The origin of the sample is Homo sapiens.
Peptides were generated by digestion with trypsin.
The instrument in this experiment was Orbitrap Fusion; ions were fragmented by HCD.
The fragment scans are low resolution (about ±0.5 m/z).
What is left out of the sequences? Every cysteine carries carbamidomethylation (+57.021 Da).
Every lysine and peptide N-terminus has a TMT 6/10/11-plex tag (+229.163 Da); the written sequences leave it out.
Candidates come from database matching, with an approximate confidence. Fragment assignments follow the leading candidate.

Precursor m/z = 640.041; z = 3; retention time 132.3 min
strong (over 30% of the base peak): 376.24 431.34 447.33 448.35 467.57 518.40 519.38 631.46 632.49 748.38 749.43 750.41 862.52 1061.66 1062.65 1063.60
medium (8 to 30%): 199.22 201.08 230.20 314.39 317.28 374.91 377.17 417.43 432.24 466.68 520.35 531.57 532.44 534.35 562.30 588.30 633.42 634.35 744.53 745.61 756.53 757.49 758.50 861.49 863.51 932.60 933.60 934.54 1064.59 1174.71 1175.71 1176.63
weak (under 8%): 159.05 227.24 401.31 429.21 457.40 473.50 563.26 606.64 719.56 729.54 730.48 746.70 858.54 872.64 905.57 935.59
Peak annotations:
- 317.28: b1
- 374.91: b5^2
- 376.24: y1
- 377.17: y1 M+1
- 431.34: b6^2
- 447.33: y2
- 466.68: b7^2
- 518.40: y3
- 531.57: b8^2
- 534.35: b3
- 588.30: b9^2
- 631.46: y4
- 744.53: y5
- 748.38: b5
- 861.49: b6
- 932.60: b7
- 933.60: b7 M+1
- 1061.66: b8
- 1174.71: b9
Match: SGCVDIAEILLAAK
Chance of being right: 0.99
Alternatives: nothing close
Mods: only the fixed ones; Monoisotopic mass: 1917.1011 Da; Cleavages seen: 11 of 13; Organism: Homo sapiens; Cleavage: one end was not made by the enzyme